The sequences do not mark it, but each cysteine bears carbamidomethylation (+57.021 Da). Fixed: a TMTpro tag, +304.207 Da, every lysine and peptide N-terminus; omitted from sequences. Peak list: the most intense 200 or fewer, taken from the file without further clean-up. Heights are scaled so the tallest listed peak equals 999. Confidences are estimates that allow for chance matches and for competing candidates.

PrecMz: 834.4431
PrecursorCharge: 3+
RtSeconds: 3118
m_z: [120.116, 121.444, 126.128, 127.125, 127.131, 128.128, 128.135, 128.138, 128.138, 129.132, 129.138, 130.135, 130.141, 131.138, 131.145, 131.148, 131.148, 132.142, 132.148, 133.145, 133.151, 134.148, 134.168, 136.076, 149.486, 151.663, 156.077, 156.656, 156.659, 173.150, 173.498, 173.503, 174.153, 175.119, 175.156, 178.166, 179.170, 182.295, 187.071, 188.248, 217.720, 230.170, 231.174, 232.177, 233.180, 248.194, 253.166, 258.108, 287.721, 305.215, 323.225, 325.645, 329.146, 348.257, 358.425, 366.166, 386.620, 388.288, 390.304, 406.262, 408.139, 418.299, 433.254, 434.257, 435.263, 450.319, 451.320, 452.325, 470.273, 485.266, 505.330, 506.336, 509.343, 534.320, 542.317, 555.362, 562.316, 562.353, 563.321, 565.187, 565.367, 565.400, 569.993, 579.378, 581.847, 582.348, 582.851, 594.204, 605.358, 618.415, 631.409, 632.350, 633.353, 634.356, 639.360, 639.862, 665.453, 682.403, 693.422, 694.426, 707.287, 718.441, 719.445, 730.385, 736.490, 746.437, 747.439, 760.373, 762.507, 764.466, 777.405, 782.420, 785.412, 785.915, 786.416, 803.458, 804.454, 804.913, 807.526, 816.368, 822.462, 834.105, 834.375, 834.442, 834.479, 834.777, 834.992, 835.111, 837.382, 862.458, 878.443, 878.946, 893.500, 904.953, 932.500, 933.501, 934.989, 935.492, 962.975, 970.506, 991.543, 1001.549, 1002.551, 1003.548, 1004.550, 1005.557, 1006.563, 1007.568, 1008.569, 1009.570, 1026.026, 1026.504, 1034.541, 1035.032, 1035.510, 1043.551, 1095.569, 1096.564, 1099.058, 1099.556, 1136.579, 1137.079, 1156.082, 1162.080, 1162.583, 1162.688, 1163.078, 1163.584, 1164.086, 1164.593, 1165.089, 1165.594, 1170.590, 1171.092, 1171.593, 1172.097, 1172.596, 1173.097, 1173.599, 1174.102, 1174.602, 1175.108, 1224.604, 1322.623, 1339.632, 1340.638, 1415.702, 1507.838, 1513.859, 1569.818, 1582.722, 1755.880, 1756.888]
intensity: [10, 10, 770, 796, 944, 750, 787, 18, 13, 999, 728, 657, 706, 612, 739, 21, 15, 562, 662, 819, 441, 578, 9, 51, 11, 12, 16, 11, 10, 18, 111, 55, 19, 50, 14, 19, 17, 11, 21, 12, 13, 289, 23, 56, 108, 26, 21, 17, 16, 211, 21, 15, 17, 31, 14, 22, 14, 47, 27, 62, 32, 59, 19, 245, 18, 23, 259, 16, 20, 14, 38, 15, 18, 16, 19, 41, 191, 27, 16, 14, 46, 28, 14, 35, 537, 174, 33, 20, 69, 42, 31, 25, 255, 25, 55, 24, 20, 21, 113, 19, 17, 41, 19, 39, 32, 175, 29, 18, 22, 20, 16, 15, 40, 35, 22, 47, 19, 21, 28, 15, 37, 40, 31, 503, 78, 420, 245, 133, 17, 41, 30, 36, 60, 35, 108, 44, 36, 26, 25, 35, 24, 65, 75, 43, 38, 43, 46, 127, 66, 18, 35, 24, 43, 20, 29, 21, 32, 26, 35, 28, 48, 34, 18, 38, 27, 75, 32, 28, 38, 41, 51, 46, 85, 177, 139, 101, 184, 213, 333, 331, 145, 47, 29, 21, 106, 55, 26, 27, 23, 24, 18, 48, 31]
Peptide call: EQAIGEYEDLRAENQK, probability 99%
Modified residues: only the fixed ones
Precursor error: +0.8 ppm
Cleavages seen: 14 of 15
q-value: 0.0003
Precursor neutral mass: 2500.307 Da
Order taken from the database: L10-R11
Fragment assignments:
mz,ion
126.128,tag reporter
127.125,tag reporter
127.131,tag reporter
128.128,tag reporter
128.135,tag reporter
128.138,tag reporter
128.138,tag reporter
129.132,tag reporter
129.138,tag reporter
130.135,tag reporter
130.141,tag reporter
131.138,tag reporter
131.145,tag reporter
131.148,tag reporter
131.148,tag reporter
132.142,tag reporter
132.148,tag reporter
133.145,tag reporter
133.151,tag reporter
134.148,tag reporter
136.076,imm Y
187.071,int GE
305.215,whole tag
406.262,a1
408.139,int YED
434.257,b1
435.263,b1 isotope
451.320,y1
452.325,y1 isotope
470.273,int LRAE
534.320,a2
562.316,b2
562.353,y2-NH3
563.321,b2 isotope
579.378,y2
581.847,y7++
582.348,y7++ isotope
582.851,y7++ 2nd isotope
605.358,a3
633.353,b3
634.356,b3 isotope
639.360,y8++
639.862,y8++ isotope
693.422,y3
694.426,y3 isotope
718.441,a4
719.445,a4 isotope
746.437,b4
747.439,b4 isotope
785.412,y10++
785.915,y10++ isotope
786.416,y10++ 2nd isotope
803.458,b5
804.454,y4-H2O
804.913,b11++
822.462,y4
834.442,prec+++
834.777,prec+++ isotope
835.111,prec+++ 2nd isotope
878.443,y12++
878.946,y12++ isotope
893.500,y5
904.953,b13++
932.500,b6
933.501,b6 isotope
934.989,y13++
935.492,y13++ isotope
970.506,y14++
1026.026,y15-NH3++
1034.541,y15++
1095.569,b7
1096.564,b7 isotope
1162.688,y7
1224.604,b8
1339.632,b9
1340.638,b9 isotope
1569.818,y10
1755.880,y12
1756.888,y12 isotope

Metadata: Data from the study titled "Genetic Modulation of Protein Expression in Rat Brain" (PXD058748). The sample material stems from Rattus norvegicus. Experimental condition: material: whole brain. Protease: trypsin. Note that the data were acquired on Orbitrap Fusion with HCD fragmentation.